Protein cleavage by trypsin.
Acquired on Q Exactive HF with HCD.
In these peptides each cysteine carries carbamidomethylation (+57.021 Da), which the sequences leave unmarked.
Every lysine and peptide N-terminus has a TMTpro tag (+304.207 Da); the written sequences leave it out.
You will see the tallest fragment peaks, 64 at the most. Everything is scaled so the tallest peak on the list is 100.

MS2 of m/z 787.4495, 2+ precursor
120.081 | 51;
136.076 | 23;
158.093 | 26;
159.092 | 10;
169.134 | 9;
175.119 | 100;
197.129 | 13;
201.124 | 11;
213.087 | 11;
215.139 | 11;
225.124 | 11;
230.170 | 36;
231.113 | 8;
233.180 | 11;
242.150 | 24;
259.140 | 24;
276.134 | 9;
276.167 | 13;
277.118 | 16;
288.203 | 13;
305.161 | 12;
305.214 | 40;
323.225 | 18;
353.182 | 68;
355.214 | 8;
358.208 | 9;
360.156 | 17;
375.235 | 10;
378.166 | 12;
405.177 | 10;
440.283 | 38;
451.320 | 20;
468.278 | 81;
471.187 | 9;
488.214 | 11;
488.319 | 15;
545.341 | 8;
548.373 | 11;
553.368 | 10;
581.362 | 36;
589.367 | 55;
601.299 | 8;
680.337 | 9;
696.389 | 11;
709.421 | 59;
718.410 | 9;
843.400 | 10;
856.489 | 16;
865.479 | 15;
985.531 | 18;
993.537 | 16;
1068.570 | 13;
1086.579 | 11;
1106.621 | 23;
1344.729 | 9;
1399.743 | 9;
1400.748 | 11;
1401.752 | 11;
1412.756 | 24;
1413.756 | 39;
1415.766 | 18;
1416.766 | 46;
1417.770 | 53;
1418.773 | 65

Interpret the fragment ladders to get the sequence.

Neutral precursor mass: 1572.884 Da, from m/z 787.4495 at charge 2+.

y fragments, read from the C-terminus, starting with one water and one proton (19.018):
y1 175.119: +156.101 = R
y2 276.167: +101.048 = T
y3 375.235: +99.068 = V
y4 488.319: +113.084 = L/I
y5 589.367: +101.048 = T
y6 718.410: +129.043 = E
y7 865.479: +147.069 = F
y8 993.537: +128.058 = Q
y9 1106.621: +113.084 = L/I
Going from the last y ion to the whole peptide (MH+): 467.27 = Y with the terminal +304.21

b ladder as read from the N-terminus, with a proton (1.007) as the base:
b1 468.278: +467.271 = Y with the terminal +304.21
b2 581.362: +113.084 = L/I
b3 709.421: +128.059 = Q
b4 856.489: +147.068 = F
b5 985.531: +129.042 = E
b6 1086.579: +101.048 = T

The match is the peptide YIQFETLVTR. Its calculated mass is 1572.884 Da. Note that the steps do not separate L from I.

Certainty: 99%
Annotation:
m/z 120.081: imm. F
m/z 136.076: imm. Y
m/z 158.093: y1-NH3+
m/z 175.119: y1+
m/z 197.129: int TL-H2O
m/z 201.124: int VT
m/z 215.139: int TL
m/z 242.150: int IQ
m/z 259.140: y2-NH3+
m/z 276.134: int QF
m/z 276.167: y2+
m/z 277.118: int FE
m/z 305.214: intact tag
m/z 358.208: y3-NH3+
m/z 360.156: int FET-H2O
m/z 375.235: y3+
m/z 378.166: int FET
m/z 405.177: int QFE
m/z 440.283: a1+
m/z 468.278: b1+
m/z 488.319: y4+
m/z 553.368: a2+
m/z 581.362: b2+
m/z 589.367: y5+
m/z 709.421: b3+
m/z 718.410: y6+
m/z 856.489: b4+
m/z 865.479: y7+
m/z 985.531: b5+
m/z 993.537: y8+
m/z 1068.570: b6-H2O+
m/z 1086.579: b6+
m/z 1106.621: y9+